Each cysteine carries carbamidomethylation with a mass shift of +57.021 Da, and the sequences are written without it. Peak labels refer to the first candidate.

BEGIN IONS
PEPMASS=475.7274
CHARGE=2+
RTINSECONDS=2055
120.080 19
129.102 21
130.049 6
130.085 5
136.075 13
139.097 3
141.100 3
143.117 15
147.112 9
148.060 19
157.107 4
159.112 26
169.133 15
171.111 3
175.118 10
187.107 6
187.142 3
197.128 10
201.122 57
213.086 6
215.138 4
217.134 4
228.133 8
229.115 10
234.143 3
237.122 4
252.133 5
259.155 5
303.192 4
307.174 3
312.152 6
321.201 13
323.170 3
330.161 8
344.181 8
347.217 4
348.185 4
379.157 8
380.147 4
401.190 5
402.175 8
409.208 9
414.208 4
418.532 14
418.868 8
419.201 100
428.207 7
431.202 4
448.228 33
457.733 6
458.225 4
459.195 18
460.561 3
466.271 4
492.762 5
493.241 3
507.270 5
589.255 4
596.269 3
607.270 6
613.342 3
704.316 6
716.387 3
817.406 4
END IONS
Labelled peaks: 148.06 = y1 +E | 344.18 = y3 +PV | 458.23 = y4 +N | 229.12 = b2 +DI | 330.16 = b3 +T | 607.27 = b5 +YN | 704.32 = b6 +P | 130.05 = y1-H2O | 817.41 = y7-H2O | 312.15 = b3-H2O | 589.26 = b5-H2O | 201.12 = a2 | 379.16 = int TYN | 136.08 = imm(Y)
Top candidate: DITYNPVE, almost certain, 99%
Formula: C42H63N9O16 | Theoretical neutral mass: 949.4393 Da | Mass error: +1.0 ppm | Share of listed intensity explained: 25% | Cleavages seen: 6 of 7 | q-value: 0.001 | From protein: Proteasome subunit pbs-5 (pbs-5, Q9XUV0) | Species: Caenorhabditis elegans | Observed mass: 949.440 Da

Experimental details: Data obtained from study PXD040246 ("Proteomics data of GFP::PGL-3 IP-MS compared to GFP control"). Sample: Caenorhabditis elegans. Experimental condition: material: embryos; treatment: heat stress (26 °C); extract: GFP-Trap immunoprecipitation. Peptides were generated by digestion with trypsin. Fragment spectra were generated by HCD and measured on Orbitrap Exploris 480.